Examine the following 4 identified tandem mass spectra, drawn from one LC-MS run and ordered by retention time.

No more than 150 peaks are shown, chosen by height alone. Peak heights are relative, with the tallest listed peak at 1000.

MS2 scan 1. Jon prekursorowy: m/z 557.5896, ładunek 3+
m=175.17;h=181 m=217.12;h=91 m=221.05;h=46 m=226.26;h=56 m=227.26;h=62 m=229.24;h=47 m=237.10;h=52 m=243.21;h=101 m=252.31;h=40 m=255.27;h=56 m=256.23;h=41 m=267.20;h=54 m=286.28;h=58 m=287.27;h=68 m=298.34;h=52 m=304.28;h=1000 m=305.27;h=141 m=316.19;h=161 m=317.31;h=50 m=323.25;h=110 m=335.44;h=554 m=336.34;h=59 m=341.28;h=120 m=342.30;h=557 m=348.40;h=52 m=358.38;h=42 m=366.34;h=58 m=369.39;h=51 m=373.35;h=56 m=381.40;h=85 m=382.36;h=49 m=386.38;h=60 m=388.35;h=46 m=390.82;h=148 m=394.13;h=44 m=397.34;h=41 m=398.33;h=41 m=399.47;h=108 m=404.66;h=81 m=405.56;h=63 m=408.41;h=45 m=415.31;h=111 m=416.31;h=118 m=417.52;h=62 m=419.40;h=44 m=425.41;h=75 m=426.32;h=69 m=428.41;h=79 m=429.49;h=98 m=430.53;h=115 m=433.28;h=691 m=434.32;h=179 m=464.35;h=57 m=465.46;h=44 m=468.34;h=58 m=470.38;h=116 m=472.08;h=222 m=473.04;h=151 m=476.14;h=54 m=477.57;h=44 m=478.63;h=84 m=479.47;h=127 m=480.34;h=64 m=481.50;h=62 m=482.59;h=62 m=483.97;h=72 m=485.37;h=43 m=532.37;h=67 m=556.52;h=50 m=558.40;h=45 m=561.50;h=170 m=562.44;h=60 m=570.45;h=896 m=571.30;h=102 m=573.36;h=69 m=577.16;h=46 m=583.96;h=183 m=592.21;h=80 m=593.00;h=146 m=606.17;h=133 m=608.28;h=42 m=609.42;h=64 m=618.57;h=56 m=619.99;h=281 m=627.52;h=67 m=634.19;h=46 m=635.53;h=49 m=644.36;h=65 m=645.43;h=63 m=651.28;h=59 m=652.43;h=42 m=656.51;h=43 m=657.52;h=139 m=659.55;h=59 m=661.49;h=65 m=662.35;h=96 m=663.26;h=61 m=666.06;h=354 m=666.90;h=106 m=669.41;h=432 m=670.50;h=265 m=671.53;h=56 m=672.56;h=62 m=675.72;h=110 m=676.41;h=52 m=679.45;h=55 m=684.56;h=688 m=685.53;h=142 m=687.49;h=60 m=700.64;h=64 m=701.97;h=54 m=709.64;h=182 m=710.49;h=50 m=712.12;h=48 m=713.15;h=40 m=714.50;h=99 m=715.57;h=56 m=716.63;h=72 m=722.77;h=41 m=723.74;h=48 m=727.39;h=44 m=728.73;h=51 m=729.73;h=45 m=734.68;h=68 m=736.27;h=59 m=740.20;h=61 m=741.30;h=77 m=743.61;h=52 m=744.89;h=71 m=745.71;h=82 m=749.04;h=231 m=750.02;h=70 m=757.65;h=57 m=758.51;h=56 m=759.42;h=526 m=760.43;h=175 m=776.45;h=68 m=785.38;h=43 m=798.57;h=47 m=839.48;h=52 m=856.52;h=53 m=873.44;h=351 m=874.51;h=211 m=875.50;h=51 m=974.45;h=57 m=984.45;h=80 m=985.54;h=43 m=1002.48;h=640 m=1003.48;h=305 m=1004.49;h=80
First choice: [Gln->pyro-Glu]-QAGTFRDNEHVEER
ID confidence: very high, 99%
Competing matches: none
Formula: C69H103N23O26
Mass error: +1.5 ppm
Species: Bdellovibrio bacteriovorus
Annotated peaks:
ion	m/z
y2	304.28
b10^2	570.45
y3	433.28
b12^2	684.56
b9	1002.48
y5^2	335.44
b7	759.42
y5	669.41
y10^2	666.06
b8	873.44
b9 isotope	1003.48
b11^2	619.99
b13^2	749.04
b8 isotope	874.51
y1	175.17
y3 isotope	434.32
b7 isotope	760.43
b10-H2O^2	561.50
b4	341.28
y4	532.37
b6	644.36

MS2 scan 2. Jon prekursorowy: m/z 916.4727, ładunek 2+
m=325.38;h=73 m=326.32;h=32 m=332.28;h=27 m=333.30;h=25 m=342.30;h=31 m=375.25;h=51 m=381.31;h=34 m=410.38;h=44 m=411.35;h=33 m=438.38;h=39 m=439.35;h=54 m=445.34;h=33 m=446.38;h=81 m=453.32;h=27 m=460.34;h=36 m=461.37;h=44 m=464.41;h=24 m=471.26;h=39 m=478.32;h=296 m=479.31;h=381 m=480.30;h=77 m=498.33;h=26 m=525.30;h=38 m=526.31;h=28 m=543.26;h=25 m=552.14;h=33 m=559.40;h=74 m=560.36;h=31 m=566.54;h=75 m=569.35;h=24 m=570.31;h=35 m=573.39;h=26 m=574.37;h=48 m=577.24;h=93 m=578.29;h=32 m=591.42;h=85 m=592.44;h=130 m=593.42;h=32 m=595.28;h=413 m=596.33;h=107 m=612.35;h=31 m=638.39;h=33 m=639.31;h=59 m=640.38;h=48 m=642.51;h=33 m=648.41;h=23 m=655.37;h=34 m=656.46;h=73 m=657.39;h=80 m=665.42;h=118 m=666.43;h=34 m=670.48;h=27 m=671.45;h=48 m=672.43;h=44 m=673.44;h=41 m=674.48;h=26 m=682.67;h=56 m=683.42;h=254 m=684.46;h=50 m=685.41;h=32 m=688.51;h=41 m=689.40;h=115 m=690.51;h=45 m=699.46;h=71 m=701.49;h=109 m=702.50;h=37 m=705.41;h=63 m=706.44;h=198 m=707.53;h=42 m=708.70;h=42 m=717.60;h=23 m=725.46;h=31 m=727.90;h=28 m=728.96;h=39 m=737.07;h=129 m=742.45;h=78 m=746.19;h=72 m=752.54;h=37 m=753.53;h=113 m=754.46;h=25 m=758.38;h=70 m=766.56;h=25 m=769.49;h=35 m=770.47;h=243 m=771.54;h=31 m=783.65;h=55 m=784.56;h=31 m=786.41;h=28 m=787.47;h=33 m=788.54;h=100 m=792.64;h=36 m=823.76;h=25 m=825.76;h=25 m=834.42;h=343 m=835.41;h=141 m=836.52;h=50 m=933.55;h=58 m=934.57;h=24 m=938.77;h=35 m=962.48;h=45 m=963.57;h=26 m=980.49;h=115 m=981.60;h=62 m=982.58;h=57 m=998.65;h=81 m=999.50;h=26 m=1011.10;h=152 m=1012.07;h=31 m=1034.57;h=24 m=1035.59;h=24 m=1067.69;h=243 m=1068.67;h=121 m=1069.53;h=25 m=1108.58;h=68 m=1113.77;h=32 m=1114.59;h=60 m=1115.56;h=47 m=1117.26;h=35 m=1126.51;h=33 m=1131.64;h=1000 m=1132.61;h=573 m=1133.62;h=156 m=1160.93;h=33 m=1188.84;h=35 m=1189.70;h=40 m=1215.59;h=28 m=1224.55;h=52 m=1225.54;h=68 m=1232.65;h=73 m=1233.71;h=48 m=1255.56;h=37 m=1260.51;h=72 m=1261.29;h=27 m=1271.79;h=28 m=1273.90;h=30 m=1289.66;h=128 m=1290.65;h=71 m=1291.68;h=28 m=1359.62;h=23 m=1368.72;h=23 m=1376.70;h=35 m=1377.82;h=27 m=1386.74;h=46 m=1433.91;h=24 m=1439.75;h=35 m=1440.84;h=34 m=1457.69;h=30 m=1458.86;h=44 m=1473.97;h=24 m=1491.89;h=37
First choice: VLEGGSGTPTVQM[Oxidation]LANNK
ID confidence: high, 90%
Competing matches: none
Formula: C76H130N22O28S
Mass error: +8.9 ppm
Species: Bdellovibrio bacteriovorus
Annotated peaks:
ion	m/z
y10	1131.64
y10 isotope	1132.61
y7	834.42
b8-H2O	683.42
a9	770.47
y6	706.44
y7 isotope	835.41
y15-H2O^2	737.07
y12	1289.66
b11-H2O	980.49
b8	701.49
b11	998.65
y4	446.38
y5	559.40
y11	1232.65
y12 isotope	1290.65
b12-H2O	1108.58
b11-H2O isotope	981.60
y10-NH3	1114.59
y8	933.55
y3	375.25
b8-H2O isotope	684.46
y11 isotope	1233.71
y10-NH3 isotope	1115.56
b14	1386.74
y6 isotope	707.53
b5-H2O	438.38
b6-H2O	525.30
b8 isotope	702.50
b15-H2O	1439.75
y13	1376.70
b4-H2O	381.31
y5 isotope	560.36
b3	342.30
b15	1457.69
y13 isotope	1377.82
b11 isotope	999.50
b6	543.26
y9	1034.57
y8 isotope	934.57
b14-H2O	1368.72

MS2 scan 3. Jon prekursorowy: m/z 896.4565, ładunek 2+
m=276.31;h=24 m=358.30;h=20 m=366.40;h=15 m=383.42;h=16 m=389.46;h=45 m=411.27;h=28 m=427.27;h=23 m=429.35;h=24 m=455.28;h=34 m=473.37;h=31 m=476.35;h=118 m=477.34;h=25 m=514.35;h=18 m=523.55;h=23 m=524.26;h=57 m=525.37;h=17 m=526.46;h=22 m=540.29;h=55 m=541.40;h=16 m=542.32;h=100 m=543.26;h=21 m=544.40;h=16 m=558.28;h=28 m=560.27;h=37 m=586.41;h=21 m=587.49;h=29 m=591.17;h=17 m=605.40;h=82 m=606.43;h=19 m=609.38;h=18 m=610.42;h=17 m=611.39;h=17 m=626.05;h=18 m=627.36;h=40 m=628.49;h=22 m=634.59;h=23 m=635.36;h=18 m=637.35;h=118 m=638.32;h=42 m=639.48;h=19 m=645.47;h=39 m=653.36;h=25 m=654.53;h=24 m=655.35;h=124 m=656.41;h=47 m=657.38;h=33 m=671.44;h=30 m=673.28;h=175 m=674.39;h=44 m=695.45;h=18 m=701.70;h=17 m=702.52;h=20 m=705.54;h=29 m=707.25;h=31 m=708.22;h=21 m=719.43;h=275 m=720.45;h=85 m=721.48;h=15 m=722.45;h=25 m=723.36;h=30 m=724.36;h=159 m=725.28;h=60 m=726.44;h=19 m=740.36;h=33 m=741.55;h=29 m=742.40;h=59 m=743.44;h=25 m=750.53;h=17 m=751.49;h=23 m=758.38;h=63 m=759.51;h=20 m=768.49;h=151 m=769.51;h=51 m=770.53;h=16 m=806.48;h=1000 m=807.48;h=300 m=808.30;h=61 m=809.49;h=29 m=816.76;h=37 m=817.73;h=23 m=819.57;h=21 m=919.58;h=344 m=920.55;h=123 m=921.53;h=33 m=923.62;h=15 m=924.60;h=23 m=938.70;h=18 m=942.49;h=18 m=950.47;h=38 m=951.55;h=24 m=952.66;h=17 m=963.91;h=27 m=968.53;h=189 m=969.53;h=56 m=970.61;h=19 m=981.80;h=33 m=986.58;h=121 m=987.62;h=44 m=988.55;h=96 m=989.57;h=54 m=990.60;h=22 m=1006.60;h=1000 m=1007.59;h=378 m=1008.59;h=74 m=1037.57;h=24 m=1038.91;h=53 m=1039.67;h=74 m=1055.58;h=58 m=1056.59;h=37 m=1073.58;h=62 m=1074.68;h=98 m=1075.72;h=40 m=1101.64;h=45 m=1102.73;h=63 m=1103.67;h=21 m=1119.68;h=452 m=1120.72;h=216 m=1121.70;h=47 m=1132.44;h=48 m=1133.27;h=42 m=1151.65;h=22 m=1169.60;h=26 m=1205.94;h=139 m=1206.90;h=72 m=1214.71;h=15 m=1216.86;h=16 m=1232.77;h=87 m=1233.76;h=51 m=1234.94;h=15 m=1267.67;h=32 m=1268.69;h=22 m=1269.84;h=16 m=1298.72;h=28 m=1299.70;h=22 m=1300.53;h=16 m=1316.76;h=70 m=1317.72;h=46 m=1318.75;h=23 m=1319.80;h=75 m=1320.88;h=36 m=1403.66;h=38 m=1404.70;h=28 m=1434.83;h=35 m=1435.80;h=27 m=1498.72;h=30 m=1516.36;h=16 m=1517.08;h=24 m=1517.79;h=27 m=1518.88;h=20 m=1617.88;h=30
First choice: EDIDSLLSLSNESLTR
ID confidence: very high, 99%
Competing matches: none
Formula: C74H126N20O31
Mass error: +4.8 ppm
Species: Bdellovibrio bacteriovorus
Annotated peaks:
ion	m/z
y9	1006.60
y7	806.48
y10	1119.68
y9 isotope	1007.59
y8	919.58
y7 isotope	807.48
y6	719.43
y10 isotope	1120.72
b9-H2O	968.53
b6	673.28
b7-H2O	768.49
b6-H2O	655.35
y8 isotope	920.55
b9	986.58
y4	476.35
b5-H2O	542.32
y9-H2O	988.55
y11	1232.77
y6 isotope	720.45
y5	605.40
y12	1319.80
b12	1316.76
a7	758.38
b10	1073.58
b10-H2O	1055.58
b9-H2O isotope	969.53
b7-H2O isotope	769.51
y11 isotope	1233.76
b6-H2O isotope	656.41
b12 isotope	1317.72
y3	389.46
y10-H2O	1101.64
b9 isotope	987.62
b6 isotope	674.39
a6	645.47
b13	1403.66
b10-H2O isotope	1056.59
b5	560.27
y12 isotope	1320.88
y13	1434.83
b4-H2O	455.28
b4	473.37
b14-H2O	1498.72
b15	1617.88
b13 isotope	1404.70
b12-H2O	1298.72
y13 isotope	1435.80
b11-H2O	1169.60
y4 isotope	477.34
y2	276.31
b5-H2O isotope	543.26
b3	358.30
y5 isotope	606.43

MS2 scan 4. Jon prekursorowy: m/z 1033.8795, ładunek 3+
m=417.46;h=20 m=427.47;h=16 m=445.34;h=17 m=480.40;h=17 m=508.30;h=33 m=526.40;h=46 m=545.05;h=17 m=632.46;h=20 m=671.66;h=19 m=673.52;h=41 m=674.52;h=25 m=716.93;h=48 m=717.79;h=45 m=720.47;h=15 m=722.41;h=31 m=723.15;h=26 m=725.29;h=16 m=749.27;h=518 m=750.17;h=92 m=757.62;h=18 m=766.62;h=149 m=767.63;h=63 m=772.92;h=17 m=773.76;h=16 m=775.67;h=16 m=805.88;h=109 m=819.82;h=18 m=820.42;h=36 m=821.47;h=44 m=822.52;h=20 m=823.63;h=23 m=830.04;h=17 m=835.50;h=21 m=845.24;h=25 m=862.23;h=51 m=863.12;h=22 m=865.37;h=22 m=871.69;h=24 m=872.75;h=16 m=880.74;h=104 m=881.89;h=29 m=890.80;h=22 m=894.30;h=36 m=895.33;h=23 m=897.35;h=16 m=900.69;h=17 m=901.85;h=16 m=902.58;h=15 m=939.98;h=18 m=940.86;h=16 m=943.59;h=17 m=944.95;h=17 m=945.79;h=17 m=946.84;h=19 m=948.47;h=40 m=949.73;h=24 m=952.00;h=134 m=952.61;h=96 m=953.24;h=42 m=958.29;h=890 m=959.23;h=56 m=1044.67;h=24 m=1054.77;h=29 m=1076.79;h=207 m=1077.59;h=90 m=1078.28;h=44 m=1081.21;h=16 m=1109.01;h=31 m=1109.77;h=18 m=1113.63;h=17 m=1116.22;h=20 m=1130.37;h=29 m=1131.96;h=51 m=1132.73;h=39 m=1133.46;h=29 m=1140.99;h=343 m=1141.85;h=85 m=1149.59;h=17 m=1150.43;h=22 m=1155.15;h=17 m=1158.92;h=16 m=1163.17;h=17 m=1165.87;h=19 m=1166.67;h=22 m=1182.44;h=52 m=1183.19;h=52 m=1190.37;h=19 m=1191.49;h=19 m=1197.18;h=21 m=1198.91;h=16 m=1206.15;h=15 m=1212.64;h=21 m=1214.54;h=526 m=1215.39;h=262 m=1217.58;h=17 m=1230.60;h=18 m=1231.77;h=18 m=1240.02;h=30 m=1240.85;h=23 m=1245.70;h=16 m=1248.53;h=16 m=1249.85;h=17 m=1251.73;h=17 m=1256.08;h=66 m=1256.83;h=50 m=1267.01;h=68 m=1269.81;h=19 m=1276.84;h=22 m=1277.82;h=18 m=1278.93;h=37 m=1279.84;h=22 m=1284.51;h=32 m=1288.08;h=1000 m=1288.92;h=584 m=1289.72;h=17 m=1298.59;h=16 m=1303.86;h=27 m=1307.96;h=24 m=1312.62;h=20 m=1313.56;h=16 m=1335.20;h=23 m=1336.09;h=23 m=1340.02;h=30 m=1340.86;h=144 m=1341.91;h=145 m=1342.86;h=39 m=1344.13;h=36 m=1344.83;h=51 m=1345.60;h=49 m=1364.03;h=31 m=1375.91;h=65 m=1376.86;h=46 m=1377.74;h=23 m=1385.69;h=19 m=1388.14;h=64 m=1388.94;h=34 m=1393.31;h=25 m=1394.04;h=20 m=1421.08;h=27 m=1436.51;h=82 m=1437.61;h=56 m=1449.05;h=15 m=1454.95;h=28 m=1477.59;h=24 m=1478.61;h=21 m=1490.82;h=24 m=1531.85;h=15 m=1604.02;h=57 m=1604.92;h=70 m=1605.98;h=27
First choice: LDPSIFFQDADQLIRPSTAYVM[Oxidation]TTLLK
ID confidence: very high, 99%
Competing matches: none
Formula: C141H223N33O43S
Mass error: +5.4 ppm
Species: Bdellovibrio bacteriovorus
Annotated peaks:
ion	m/z
y22^2	1288.08
y25^3	958.29
y21^2	1214.54
y13^2	749.27
y20^2	1140.99
y19^2	1076.79
y12 isotope	1341.91
y12	1340.86
y25-H2O^3	952.00
y14^2	805.88
b15^2	880.74
y25^2	1436.51
y15^2	862.23
b5	526.40
y7	821.47
b8	948.47
b7	820.42
b5-H2O	508.30
y6	722.41
b13	1490.82
y7 isotope	822.52

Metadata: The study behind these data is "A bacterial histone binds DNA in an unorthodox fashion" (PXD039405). enzyme=trypsin. Peptides were fragmented with CID. The fragment scans are low resolution (about ±0.5 m/z).